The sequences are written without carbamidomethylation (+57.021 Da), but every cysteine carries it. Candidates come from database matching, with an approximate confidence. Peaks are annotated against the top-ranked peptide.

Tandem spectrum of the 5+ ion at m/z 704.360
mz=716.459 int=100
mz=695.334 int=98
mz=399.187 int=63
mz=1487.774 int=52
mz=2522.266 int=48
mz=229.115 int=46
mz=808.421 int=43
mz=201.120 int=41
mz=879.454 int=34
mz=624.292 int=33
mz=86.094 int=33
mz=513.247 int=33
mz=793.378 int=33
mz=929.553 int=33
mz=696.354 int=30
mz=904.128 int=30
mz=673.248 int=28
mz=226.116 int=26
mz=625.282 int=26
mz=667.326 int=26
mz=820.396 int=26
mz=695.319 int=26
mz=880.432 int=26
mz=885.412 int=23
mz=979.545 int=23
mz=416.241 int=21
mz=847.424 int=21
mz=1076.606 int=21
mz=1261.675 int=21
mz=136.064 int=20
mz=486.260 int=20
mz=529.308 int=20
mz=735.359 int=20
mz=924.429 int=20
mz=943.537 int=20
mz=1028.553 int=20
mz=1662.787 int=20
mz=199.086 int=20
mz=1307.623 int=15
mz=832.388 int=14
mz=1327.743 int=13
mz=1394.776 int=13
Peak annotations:
m/z 716.459: y6
m/z 929.553: y8
m/z 1076.606: y9
m/z 1327.743: y11
m/z 1487.774: y12
m/z 847.424: y22+++
m/z 880.432: y23+++
m/z 904.128: y24+++
m/z 624.292: b5
m/z 695.319: b6
m/z 808.421: b7
m/z 879.454: b8
m/z 2522.266: y22-H2O
m/z 86.094: imm. L/I
Peptide: HNFPQAIAVEMEATAIAHVCHNFNVPFVVVR 90%
Elemental formula: C159H241N45O42S2
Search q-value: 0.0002
Protein: 5'-methylthioadenosine/S-adenosylhomocysteine nucleosidase (mtnN, P0AF14)
Neutral mass: 3516.764 Da
Order taken from the database: H1-Q5, E10-V19, H21-N22, N24-V25, P26-R31

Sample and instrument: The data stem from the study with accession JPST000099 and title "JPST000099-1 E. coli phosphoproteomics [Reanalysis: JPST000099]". Biological source: Escherichia coli. Enzyme: trypsin. Mass spectrometer used: TripleTOF 5600.